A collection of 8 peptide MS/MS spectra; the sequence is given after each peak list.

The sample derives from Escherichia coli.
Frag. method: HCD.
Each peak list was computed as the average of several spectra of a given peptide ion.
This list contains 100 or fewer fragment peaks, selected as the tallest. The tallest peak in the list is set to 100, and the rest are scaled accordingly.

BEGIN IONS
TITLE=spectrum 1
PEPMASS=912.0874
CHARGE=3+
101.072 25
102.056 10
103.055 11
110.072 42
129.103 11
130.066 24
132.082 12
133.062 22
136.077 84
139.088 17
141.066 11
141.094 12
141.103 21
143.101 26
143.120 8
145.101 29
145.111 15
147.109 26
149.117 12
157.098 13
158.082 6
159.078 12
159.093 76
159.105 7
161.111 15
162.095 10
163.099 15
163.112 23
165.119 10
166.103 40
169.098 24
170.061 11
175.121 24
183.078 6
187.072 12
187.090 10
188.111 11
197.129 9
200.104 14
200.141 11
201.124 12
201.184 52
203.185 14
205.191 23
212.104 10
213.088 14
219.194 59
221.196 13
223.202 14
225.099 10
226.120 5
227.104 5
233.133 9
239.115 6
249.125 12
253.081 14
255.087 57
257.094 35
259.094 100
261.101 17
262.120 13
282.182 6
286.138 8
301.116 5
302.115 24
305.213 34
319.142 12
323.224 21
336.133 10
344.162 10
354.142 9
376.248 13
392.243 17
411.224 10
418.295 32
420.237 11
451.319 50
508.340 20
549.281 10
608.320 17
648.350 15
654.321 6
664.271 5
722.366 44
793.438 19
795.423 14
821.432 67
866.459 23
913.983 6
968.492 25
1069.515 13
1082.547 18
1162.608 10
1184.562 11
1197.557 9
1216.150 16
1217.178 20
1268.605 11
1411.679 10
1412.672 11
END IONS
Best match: [iTRAQ8plex]-SSEGGVFNN[Deamidated]AAQVWN[Deamidated]HTFYWN
ID confidence: 90%
Alternative assignments: [iTRAQ8plex]-SSEGGVFN[Deamidated]NAAQVWN[Deamidated]HTFYWN 5%
Species: Escherichia coli
Interpreted peaks for the leading candidate:
136.077 → imm(Y)
159.093 → imm(W)
821.432 → b6
722.366 → b5
110.072 → imm(H)
305.213 → cleaved tag
968.492 → b7
101.072 → imm(Q)
302.115 → y2-NH3
133.062 → y1
793.438 → a6
1082.547 → b8
608.320 → b3
392.243 → b1
319.142 → y2
1268.605 → b10
336.133 → int. N[Deamidated]HT-H2O
102.056 → imm(E)
1197.557 → b9
354.142 → int. N[Deamidated]HT
301.116 → int. NN[Deamidated]A

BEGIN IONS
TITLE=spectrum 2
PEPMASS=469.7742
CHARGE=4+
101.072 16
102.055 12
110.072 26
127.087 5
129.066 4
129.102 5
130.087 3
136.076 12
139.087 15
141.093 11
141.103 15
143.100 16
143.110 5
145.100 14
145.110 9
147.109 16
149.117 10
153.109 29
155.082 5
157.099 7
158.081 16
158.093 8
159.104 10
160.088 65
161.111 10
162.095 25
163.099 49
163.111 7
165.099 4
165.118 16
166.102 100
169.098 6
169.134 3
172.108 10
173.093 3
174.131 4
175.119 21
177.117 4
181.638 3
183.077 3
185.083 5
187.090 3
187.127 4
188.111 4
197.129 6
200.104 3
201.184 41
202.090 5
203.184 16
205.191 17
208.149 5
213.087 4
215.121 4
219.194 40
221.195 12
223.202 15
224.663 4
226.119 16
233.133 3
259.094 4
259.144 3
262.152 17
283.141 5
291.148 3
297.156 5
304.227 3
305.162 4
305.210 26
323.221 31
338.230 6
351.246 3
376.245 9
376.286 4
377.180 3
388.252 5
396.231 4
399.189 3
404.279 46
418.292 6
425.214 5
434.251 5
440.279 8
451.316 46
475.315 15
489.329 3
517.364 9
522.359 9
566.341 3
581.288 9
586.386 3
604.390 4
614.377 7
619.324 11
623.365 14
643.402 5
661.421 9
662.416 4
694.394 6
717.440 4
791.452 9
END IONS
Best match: [iTRAQ8plex]-VLSGPQAQPAGDK[iTRAQ8plex]
ID confidence: 90%
Species: Escherichia coli
Interpreted peaks:
451.316 → y1
404.279 → b1
305.210 → cleaved tag
101.072 → imm(Q)
623.365 → y3
661.421 → b4
517.364 → b2
791.452 → y5
694.394 → y4
643.402 → b4-H2O
376.286 → a1
396.231 → y5²⁺
604.390 → b3
662.416 → b4 M+1
586.386 → b3-H2O
566.341 → y2

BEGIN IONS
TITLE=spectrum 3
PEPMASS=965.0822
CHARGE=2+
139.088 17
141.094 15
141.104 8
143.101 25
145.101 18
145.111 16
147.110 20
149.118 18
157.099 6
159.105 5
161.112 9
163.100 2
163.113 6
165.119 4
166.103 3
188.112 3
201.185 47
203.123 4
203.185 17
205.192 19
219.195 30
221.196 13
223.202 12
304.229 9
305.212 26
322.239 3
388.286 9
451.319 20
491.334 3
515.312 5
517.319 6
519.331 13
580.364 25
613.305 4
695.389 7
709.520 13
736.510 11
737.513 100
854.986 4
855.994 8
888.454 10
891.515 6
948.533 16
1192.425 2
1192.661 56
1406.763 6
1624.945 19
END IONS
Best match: [iTRAQ8plex]-K[iTRAQ8plex]PFGPVDEK[iTRAQ8plex]
ID confidence: 99%
Species: Escherichia coli
Interpreted peaks:
737.513 → b1
1192.661 → y8
305.212 → cleaved tag
580.364 → y2
451.319 → y1
948.533 → y6
709.520 → a1
695.389 → y3
891.515 → y5
613.305 → int. PFGPVD

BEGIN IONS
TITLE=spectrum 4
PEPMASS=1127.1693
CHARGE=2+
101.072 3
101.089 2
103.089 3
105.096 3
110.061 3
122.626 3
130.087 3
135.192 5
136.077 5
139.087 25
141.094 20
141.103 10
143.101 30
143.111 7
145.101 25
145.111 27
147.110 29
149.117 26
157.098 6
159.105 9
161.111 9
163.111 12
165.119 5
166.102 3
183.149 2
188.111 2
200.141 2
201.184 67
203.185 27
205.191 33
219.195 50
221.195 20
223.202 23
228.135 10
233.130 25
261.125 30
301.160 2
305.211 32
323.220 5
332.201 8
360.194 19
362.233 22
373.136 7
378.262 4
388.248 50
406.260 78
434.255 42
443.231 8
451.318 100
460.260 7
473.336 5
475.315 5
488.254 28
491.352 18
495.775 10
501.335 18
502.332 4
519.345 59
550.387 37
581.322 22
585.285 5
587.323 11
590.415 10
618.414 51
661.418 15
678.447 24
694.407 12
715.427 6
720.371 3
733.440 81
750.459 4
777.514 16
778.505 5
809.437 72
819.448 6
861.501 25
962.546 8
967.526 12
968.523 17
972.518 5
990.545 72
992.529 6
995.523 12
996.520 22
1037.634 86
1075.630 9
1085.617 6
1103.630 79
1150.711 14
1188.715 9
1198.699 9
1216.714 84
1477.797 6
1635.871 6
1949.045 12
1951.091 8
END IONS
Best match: [iTRAQ8plex]-TIVDQELLPYVQVK[iTRAQ8plex]
ID confidence: 99%
Species: Escherichia coli
Interpreted peaks:
451.318 → y1
1037.634 → y6
1216.714 → b8
733.440 → b4
1103.630 → b7
406.260 → b1
990.545 → b6
519.345 → b2
618.414 → b3
550.387 → y2
305.211 → cleaved tag
261.125 → int. PY
488.254 → int. PYVQ
233.130 → int. PY-CO
861.501 → b5
678.447 → y3
360.194 → int. PYV
501.335 → b2-H2O
491.352 → a2
777.514 → y4
661.418 → y3-NH3
1150.711 → y7
587.323 → int. PYVQV
228.135 → int. VQ
590.415 → a3
1075.630 → a7
1188.715 → a8
1198.699 → b8-H2O
962.546 → a6
373.136 → int. DQE
1085.617 → b7-H2O
715.427 → b4-H2O
778.505 → y4 M+1
136.077 → imm(Y)
972.518 → b6-H2O
502.332 → b2-H2O M+1
378.262 → a1
101.072 → imm(Q)
200.141 → int. VQ-CO

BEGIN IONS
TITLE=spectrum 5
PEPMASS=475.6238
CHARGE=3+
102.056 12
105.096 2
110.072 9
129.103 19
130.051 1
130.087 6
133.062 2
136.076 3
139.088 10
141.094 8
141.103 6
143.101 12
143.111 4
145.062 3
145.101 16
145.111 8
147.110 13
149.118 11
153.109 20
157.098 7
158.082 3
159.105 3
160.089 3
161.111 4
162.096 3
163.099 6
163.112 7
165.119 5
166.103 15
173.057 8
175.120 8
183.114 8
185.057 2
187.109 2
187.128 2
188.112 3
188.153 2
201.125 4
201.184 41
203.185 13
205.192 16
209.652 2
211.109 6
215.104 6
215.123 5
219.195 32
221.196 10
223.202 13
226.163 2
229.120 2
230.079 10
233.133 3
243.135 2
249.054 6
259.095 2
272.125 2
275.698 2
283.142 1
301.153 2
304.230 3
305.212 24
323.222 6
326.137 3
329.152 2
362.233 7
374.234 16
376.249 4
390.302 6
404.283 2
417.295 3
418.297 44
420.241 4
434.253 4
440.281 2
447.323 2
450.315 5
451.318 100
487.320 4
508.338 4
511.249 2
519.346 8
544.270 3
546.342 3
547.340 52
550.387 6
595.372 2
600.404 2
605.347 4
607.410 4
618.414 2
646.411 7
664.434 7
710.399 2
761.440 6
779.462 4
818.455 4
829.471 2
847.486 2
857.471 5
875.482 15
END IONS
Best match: [iTRAQ8plex]-LEVDGGVK[iTRAQ8plex]
ID confidence: 99%
Species: Escherichia coli
Interpreted peaks:
451.318 → y1
547.340 → b2
418.297 → b1
305.212 → cleaved tag
875.482 → b6
102.056 → imm(E)
230.079 → int. DGG
519.346 → a2
646.411 → b3
664.434 → y4
390.302 → a1
761.440 → b4
550.387 → y2
857.471 → b6-H2O
779.462 → y5
607.410 → y3
818.455 → b5
618.414 → a3
847.486 → a6
275.698 → y2²⁺
226.163 → y1²⁺
272.125 → int. VDG

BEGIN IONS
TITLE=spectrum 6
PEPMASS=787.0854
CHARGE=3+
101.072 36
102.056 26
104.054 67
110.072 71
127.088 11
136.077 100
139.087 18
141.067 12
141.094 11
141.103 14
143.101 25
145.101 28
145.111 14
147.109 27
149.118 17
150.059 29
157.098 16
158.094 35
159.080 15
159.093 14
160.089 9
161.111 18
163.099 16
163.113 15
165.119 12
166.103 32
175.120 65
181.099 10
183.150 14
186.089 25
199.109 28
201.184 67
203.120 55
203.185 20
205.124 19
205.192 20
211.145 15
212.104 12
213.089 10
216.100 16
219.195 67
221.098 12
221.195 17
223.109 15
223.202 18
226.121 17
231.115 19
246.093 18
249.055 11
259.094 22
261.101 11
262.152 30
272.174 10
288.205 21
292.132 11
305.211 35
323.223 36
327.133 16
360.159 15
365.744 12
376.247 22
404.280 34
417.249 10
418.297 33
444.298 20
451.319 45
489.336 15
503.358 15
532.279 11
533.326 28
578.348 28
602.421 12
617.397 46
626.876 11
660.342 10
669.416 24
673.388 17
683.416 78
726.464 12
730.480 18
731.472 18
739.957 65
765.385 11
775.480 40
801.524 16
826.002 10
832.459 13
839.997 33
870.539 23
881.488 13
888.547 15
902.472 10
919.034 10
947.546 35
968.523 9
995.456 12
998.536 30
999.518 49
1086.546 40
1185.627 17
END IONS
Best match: [iTRAQ8plex]-LDAQGRPIPLIAETGGMNAM
ID confidence: 99%
Species: Escherichia coli
Interpreted peaks:
683.416 → b10²⁺
104.054 → imm(M)
739.957 → b11²⁺
775.480 → b12²⁺
101.072 → imm(Q)
305.211 → cleaved tag
947.546 → b16²⁺
839.997 → b13²⁺
418.297 → b1
150.059 → y1
533.326 → b2
578.348 → b8²⁺
102.056 → imm(E)
221.098 → y2
626.876 → b9²⁺
919.034 → b15²⁺

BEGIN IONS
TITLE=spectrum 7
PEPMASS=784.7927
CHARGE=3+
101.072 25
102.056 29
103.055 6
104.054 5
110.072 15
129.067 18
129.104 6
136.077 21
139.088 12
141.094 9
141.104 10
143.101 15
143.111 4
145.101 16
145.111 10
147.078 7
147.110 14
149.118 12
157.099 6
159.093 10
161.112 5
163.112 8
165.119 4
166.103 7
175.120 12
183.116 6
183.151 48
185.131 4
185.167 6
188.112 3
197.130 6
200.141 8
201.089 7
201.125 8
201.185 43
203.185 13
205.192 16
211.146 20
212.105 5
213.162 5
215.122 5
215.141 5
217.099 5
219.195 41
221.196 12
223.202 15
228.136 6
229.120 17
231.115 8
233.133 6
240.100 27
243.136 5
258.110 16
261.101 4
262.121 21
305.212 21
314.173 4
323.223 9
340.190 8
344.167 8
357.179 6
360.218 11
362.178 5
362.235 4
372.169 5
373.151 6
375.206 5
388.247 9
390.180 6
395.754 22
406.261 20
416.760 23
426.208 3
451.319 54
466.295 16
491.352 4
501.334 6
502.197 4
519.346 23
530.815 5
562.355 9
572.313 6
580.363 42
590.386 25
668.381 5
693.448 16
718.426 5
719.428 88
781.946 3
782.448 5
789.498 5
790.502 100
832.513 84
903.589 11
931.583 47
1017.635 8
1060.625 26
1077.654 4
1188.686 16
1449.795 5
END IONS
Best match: [iTRAQ8plex]-TIAELVEQFNLPIEK[iTRAQ8plex]
ID confidence: 99%
Species: Escherichia coli
Interpreted peaks:
790.502 → y4
719.428 → b4
832.513 → b5
451.319 → y1
183.151 → int. LP-CO
931.583 → b6
580.363 → y2
102.056 → imm(E)
240.100 → int. EQ-H2O
1060.625 → b7
101.072 → imm(Q)
590.386 → b3
519.346 → b2
395.754 → y4²⁺
262.121 → int. FN
305.212 → cleaved tag
406.261 → b1
211.146 → int. LP
229.120 → int. VE
1188.686 → b8
693.448 → y3
258.110 → int. EQ
903.589 → y5
562.355 → y2-H2O
200.141 → int. NL-CO
201.125 → int. VE-CO
340.190 → int. PIE
1017.635 → y6
201.089 → int. AE
357.179 → int. VEQ
228.136 → int. NL
185.167 → int. LV-CO
501.334 → b2-H2O
390.180 → int. QFN
213.162 → int. LV
375.206 → int. FNL
1449.795 → b10
215.141 → int. EL-CO
243.136 → int. EL
314.173 → int. IAE
491.352 → a2
185.131 → int. IA

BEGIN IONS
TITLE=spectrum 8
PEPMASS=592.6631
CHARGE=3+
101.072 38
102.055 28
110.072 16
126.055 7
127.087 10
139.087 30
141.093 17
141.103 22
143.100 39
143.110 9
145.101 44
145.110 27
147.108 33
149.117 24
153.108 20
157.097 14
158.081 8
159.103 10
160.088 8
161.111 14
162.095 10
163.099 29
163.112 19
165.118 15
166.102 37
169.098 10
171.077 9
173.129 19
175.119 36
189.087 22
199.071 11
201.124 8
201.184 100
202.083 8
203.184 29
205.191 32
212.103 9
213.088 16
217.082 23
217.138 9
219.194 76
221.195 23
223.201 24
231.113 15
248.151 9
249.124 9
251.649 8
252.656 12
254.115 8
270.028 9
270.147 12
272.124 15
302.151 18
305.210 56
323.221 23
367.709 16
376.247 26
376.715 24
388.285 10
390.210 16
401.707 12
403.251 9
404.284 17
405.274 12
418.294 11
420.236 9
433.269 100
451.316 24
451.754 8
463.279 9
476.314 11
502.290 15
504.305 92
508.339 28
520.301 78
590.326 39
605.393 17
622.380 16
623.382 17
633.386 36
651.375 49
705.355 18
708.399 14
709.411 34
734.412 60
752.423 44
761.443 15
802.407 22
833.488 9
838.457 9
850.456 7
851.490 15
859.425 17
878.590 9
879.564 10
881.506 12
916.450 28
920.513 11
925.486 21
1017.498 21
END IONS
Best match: [iTRAQ8plex]-QAFTVSESNK[iTRAQ8plex]G
ID confidence: 99%
Species: Escherichia coli
Interpreted peaks:
433.269 → b1
504.305 → b2
734.412 → b4-H2O
305.210 → cleaved tag
651.375 → b3
752.423 → b4
101.072 → imm(Q)
709.411 → y4
508.339 → y2
102.055 → imm(E)
925.486 → y6
623.382 → a3
622.380 → y3
851.490 → b5
405.274 → a1
476.314 → a2
920.513 → b6-H2O
833.488 → b5-H2O
838.457 → y5